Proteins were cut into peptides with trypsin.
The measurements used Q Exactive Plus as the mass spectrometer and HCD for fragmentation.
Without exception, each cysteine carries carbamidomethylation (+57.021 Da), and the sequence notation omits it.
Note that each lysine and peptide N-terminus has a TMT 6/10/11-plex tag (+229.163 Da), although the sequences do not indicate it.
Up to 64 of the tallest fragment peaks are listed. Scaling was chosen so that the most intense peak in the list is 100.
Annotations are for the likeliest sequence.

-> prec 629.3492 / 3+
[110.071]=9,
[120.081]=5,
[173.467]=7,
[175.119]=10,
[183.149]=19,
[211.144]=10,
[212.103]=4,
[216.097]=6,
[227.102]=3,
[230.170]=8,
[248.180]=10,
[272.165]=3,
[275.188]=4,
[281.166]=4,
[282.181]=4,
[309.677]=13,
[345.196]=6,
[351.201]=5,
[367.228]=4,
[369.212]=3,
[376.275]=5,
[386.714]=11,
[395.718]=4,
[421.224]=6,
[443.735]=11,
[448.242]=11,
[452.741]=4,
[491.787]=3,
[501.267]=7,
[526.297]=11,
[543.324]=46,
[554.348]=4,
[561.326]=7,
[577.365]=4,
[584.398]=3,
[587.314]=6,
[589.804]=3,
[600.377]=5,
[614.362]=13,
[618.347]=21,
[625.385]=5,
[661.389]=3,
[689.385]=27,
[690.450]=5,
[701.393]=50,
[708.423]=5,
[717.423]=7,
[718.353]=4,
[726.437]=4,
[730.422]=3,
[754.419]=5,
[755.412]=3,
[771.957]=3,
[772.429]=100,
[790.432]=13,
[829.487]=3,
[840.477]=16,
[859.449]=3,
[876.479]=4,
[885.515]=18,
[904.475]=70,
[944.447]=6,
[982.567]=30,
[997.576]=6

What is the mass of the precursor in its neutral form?
It is 1885.026 Da, since (m/z − 1.00728) × 3 gives that value.

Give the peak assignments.
- 175.119: y1 +R
- 543.324: y5
- 272.165: y5++
- 614.362: y6 +A
- 701.393: y7 +S
- 351.201: y7++
- 772.429: y8 +A
- 885.515: y9 +L
- 982.567: y10 +P
- 491.787: y10++
- 448.242: b2 +AM(ox)
- 561.326: b3 +L
- 618.347: b4 +G
- 689.385: b5 +A
- 790.432: b6 +T
- 904.475: b7 +N
- 526.297: y5-NH3
- 754.419: y8-H2O
- 554.348: b4-CH4SO
- 625.385: b5-CH4SO
- 726.437: b6-CH4SO
- 840.477: b7-CH4SO
- 661.389: a5
- 876.479: a7
- 183.149: internal PL-CO
- 211.144: internal PL
- 212.103: internal NP
- 216.097: internal TN
- 282.181: internal PLA
- 369.212: internal PLAS
- 230.170: whole tag

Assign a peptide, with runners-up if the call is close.
1) AM(ox)LGATNPLASAPGTIR [99%]

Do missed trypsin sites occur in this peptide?
None present.